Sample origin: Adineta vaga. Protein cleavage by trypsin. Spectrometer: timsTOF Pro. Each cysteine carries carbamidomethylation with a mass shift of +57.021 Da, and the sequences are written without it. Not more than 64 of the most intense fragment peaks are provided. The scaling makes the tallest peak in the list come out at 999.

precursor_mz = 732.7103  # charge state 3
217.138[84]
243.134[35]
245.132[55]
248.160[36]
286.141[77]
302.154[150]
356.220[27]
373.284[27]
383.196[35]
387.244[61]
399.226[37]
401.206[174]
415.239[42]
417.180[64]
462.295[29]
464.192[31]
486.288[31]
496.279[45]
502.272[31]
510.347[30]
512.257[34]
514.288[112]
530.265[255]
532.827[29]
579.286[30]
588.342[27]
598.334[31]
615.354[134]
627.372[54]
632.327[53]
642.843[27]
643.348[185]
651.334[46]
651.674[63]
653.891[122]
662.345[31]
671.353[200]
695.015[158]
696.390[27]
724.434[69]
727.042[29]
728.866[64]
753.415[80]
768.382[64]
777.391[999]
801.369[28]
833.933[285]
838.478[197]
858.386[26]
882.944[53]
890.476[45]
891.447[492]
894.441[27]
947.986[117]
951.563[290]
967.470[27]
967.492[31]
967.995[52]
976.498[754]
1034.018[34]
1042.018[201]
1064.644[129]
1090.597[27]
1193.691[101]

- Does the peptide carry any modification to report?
  None.

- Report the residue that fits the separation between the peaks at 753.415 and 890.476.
  Gap: 137.061 | Match: histidine (H) | Residue mass: 137.059

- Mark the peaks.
  217.138: a2 | 245.132: b2 | 248.160: y2 | 286.141: int GLD | 302.154: b3 | 383.196: int LPDG | 387.244: a4 | 399.226: int GLDL | 415.239: b4 | 417.180: int MGLD | 462.295: y4 | 464.192: int PDGGH | 502.272: a5 | 512.257: b5-H2O | 530.265: b5 | 615.354: a6 | 632.327: y18+++ | 642.843: y12++ | 643.348: b6 | 651.334: y19+++ | 651.674: y19+++ isotope | 662.345: y13-H2O++ | 671.353: y13++ | 695.015: y20+++ | 696.390: y6 | 727.042: parent-NH3+++ | 728.866: y14++ | 753.415: y7 | 768.382: y15-H2O++ | 777.391: y15++ | 833.933: y16++ | 882.944: y17-NH3++ | 890.476: y8 | 891.447: y17++ | 894.441: b9-H2O | 947.986: y18++ | 967.492: y19-H2O++ | 967.995: y19-NH3++ | 976.498: y19++ | 1042.018: y20++ | 1090.597: y10

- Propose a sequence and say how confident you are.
  LMGLDLPDGGHLSHGYATLTK
Conf.: confident, 99%
Likely co-fragmented peptide: GTIEIINDVHLIK (2+), giving 373.284: y3 | 401.206: b4 | 514.288: b5 | 627.372: b6 | 724.434: y6 | 838.478: y7 | 951.563: y8 | 1064.644: y9 | 1193.691: y10